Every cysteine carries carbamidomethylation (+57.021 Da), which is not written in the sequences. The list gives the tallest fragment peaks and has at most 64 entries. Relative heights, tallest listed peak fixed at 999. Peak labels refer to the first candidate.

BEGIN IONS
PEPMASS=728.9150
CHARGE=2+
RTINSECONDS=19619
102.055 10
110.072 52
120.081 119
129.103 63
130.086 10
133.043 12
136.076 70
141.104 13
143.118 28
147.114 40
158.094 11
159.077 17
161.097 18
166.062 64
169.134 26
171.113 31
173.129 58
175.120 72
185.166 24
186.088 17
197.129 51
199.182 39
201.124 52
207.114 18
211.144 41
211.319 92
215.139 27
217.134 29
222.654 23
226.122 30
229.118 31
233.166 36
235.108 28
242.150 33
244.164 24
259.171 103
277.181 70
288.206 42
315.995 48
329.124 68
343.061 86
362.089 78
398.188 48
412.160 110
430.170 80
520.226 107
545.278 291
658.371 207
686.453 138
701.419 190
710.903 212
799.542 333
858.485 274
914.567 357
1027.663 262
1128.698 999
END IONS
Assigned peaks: 175.120 y1, 288.206 y2, 686.453 y6, 799.542 y7, 914.567 y8, 1027.663 y9, 1128.698 y10, 166.062 b1, 329.124 b2, 430.170 b3, 158.094 y1-NH3, 412.160 b3-H2O, 197.129 internal TL-H2O, 201.124 internal LD-CO, 215.139 internal TL, 229.118 internal LD, 110.072 imm. H, 136.076 imm. Y
What it could be: {"[+27.9949]-HYTLDLLLTALR": 0.90}
Modifications: formylation on the N-terminus
Monoisotopic mass: 1455.8086 Da
Share of listed intensity explained: 52%
Cleavages seen: 8 of 11
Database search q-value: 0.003
Order taken from the database: L7-A10

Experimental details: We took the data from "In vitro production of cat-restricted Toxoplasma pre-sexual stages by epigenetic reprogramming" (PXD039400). The study's record names Homo sapiens and Toxoplasma gondii RH. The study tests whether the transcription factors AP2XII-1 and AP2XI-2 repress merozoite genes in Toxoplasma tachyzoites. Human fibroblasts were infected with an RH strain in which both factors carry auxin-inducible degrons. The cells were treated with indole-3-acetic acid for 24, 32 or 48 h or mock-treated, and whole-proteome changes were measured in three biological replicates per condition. Digested with trypsin. These spectra were measured on Q Exactive HF.